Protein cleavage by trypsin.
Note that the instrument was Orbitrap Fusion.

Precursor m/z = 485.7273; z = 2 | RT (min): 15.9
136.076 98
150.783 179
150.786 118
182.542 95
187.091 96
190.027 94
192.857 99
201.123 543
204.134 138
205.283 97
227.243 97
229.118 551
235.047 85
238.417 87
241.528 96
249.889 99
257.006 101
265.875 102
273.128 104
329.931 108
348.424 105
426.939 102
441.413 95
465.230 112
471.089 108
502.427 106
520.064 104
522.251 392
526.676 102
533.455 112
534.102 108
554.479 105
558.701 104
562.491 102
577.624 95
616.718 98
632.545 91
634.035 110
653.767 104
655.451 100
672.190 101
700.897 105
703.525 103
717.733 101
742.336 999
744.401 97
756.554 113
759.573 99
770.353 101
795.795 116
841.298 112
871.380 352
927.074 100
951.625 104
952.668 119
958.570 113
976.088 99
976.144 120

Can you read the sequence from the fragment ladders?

The precursor's neutral mass is 969.440 Da, given m/z 485.7273 and charge 2+.

Reading the y ions from the C-terminus, with water plus a proton (19.018) as the start:
y2 204.134: +185.116 = possibly G + K
y? 465.230: +261.096 = possibly F + N, or M(+15.99) + N
y? 522.251: +57.021 = G
y? 742.336: +220.085 = possibly G + Y
y? 871.380: +129.044 = E
Step from the last y ion to MH+: 99.07 = V

These singly charged ions give only part of the sequence: VE[220.085]G[261.096][185.116].

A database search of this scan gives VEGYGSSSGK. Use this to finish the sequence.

GY weighs 220.085, for the gap of 220.085.
SSS weighs 261.096, for the gap of 261.096.
GK weighs 185.116, for the gap of 185.116.
Calculated mass 969.440 Da; observed 969.440 Da.

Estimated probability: 99%
Fragment assignments: 742.34 [y8]; 229.12 [b2]; 201.12 [a2]; 522.25 [y6]; 871.38 [y9]; 204.13 [y2]; 465.23 [y5]; 136.08 [imm Y]